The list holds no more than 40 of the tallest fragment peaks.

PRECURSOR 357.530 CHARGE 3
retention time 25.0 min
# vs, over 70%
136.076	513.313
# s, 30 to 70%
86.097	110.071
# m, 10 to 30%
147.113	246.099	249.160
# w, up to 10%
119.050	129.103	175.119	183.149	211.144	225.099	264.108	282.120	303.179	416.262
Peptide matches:
* YIGSHPLAGR (prob. 90%)
Theoretical neutral mass: 1069.5669 Da
Cleavages seen: 4 of 9
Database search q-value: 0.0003
Measured neutral mass: 1069.568 Da
Order not shown by the fragments: Y1-H5, A8-G9
Identified fragments:
- 86.10: imm(L/I)
- 110.07: imm(H)
- 136.08: imm(Y)
- 175.12: y1
- 183.15: internal PL-CO
- 211.14: internal PL
- 225.10: internal SH
- 249.16: a2
- 264.11: internal GSH-H2O
- 282.12: internal GSH
- 303.18: y3
- 416.26: y4
- 513.31: y5

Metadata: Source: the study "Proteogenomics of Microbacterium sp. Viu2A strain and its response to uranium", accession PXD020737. The sample analysed here came from Microbacterium sp. Sample details: strain: Viu2A. The peptides result from digestion with trypsin. What were the spectra measured on? Q Exactive HF.